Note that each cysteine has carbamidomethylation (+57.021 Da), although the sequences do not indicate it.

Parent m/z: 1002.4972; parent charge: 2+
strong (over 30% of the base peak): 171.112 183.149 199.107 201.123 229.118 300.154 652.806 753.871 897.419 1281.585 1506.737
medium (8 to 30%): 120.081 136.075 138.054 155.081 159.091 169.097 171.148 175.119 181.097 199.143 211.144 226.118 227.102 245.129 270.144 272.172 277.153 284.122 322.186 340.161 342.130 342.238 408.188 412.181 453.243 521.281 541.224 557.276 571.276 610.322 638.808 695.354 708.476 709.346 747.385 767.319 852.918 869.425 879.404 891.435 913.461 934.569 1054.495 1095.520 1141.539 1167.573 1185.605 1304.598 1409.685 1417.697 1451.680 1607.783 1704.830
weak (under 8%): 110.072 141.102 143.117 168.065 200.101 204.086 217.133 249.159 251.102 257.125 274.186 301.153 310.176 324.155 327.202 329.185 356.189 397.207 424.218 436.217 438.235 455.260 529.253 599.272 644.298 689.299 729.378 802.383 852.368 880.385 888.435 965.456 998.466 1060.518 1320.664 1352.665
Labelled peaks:
610.322,y5
747.385,y6
891.435,y8
1054.495,y9
1167.573,y10
1352.665,y12
1409.685,y13
1506.737,y14
753.871,y14²⁺
1607.783,y15
1704.830,y16
852.918,y16²⁺
888.435,y17²⁺
229.118,b2
300.154,b3
397.207,b4
201.123,a2
226.118,int(PGA)
270.144,int(APT)
340.161,int(PGAN)
356.189,int(GANL)
408.188,int(PFY)
424.218,int(PTPGA)
453.243,int(PGANL)
110.072,Imm-H
120.081,Imm-F
136.075,Imm-Y
Possible sequences:
* DLAPTPGANLYGSHPFYLA | confident
Modified residues: none
Mass error: +0.5 ppm
Intensity explained: 39%
Species: Homo sapiens
Order not fixed by the main ion series: D1-L2, A8-N9, G12-S13, P15-A19

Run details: Sample origin: Homo sapiens. Recorded for this sample: material: urine; clinical group: healthy; extract: protein fraction (ultrafiltration retentate, digested); fraction: fraction 3-5; method: LC-MS/MS, Q Exactive. Ions fragmented via HCD.